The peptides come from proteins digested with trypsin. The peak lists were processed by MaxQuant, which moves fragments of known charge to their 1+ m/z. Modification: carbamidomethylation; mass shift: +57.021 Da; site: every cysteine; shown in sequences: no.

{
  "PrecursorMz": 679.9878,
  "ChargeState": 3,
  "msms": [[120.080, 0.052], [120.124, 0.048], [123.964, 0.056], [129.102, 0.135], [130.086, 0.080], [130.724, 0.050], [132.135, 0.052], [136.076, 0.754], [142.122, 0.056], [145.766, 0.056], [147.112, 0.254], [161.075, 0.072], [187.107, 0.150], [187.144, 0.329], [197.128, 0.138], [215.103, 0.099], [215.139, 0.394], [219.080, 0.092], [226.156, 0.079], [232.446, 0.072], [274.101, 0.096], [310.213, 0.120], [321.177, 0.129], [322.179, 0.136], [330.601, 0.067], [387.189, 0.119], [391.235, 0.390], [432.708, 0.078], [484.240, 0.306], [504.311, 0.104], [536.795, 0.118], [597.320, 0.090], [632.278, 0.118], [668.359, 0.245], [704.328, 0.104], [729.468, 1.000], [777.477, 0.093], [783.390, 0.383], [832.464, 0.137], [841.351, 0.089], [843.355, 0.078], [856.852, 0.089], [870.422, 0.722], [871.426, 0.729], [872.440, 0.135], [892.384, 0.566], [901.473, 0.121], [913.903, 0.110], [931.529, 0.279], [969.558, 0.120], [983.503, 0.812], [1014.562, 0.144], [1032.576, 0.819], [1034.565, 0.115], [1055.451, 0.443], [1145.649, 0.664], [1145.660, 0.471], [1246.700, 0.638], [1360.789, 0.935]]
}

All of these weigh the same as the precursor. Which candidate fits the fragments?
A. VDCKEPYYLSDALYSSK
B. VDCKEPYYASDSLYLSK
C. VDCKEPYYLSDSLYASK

A, peptide VDCKEPYYLSDALYSSK.

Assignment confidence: 0.99
Labelled peaks:
m/z 147.11: y1
m/z 321.18: y3
m/z 484.24: y4
m/z 597.32: y5
m/z 668.36: y6
m/z 783.39: y7
m/z 870.42: y8
m/z 983.50: y9
m/z 215.10: b2
m/z 632.28: b5
m/z 892.38: b7
m/z 1055.45: b8
m/z 129.10: y1-H2O
m/z 130.09: y1-NH3
m/z 187.11: a2
m/z 274.10: internal SDA
m/z 387.19: internal LSDA
m/z 136.08: imm Y
m/z 871.43: y8 iso1